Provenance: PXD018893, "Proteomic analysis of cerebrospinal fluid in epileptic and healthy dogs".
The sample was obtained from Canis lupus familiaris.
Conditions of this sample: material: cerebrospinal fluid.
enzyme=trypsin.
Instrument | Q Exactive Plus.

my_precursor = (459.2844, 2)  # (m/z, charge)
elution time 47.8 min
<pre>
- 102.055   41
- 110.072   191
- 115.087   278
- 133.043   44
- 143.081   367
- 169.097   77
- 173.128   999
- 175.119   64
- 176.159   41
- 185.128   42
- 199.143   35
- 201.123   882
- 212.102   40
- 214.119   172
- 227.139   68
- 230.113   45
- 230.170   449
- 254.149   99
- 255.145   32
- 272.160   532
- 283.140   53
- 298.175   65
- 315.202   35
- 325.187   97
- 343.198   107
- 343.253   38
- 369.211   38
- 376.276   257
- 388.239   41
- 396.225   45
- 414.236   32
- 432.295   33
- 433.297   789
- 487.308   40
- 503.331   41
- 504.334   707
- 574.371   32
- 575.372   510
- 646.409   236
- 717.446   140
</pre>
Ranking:
- SLAAAAGK(+229.16) (secure, 99%)
Mods: a TMT 6/10/11-plex tag on K8
Calculated mass: 916.5545 Da
Precursor error: -0.2 ppm
Bond coverage: 6 of 7
Species: Canis lupus
Observed mass: 916.554 Da
Residues the ladder does not order: S1-L2
Marked peaks:
<pre>
- 102.055   41 "n/a"
- 110.072   191 "n/a"
- 115.087   278 "int AA-CO"
- 133.043   44 "n/a"
- 143.081   367 "int AA"
- 169.097   77 "n/a"
- 173.128   999 "a2"
- 175.119   64 "n/a"
- 176.159   41 "n/a"
- 185.128   42 "int LA"
- 199.143   35 "n/a"
- 201.123   882 "b2"
- 212.102   40 "n/a"
- 214.119   172 "int AAA"
- 227.139   68 "n/a"
- 230.113   45 "n/a"
- 230.170   449 "intact tag"
- 254.149   99 "b3-H2O"
- 255.145   32 "n/a"
- 272.160   532 "b3"
- 283.140   53 "n/a"
- 298.175   65 "n/a"
- 315.202   35 "a4"
- 325.187   97 "b4-H2O"
- 343.198   107 "b4"
- 343.253   38 "n/a"
- 369.211   38 "n/a"
- 376.276   257 "y1"
- 388.239   41 "n/a"
- 396.225   45 "b5-H2O"
- 414.236   32 "b5"
- 432.295   33 "n/a"
- 433.297   789 "y2"
- 487.308   40 "y3-NH3"
- 503.331   41 "n/a"
- 504.334   707 "y3"
- 574.371   32 "n/a"
- 575.372   510 "y4"
- 646.409   236 "y5"
- 717.446   140 "y6"
</pre>